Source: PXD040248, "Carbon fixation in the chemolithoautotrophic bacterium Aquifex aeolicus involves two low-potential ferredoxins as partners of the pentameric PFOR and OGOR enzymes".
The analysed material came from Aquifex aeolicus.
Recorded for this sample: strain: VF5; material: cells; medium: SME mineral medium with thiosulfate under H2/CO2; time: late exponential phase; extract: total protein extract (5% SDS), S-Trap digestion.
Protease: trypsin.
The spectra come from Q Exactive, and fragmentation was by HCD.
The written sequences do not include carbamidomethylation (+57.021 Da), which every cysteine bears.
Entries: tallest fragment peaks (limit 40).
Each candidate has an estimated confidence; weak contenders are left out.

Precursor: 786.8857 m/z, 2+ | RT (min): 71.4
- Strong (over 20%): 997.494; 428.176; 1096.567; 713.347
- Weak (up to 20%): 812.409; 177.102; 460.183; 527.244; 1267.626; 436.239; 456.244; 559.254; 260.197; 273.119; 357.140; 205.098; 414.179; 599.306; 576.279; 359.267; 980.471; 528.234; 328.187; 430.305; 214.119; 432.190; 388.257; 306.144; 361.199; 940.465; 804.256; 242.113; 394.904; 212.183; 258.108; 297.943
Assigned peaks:
997.494: y9
1096.567: y10
713.347: y6
812.409: y7
177.102: a2
460.183: b5-NH3
1267.626: y12
436.239: y4
559.254: b6-NH3
273.119: TGN internal
205.098: b2
599.306: y5
576.279: b6
980.471: y9-NH3
214.119: NV internal
306.144: b3
940.465: y8
Top candidate: GFTGNVGQVNYSTTK (confidence 99%)
Modified residues: none; Precursor mass error: -0.7 ppm; Matched intensity: 62%; Bond coverage: 9 of 14; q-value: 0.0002; From protein: 3-oxoacyl-[acyl-carrier-protein] reductase FabG (fabG, O67610); Residues: 147-161; Species: Aquifex aeolicus; Observed mass: 1571.757 Da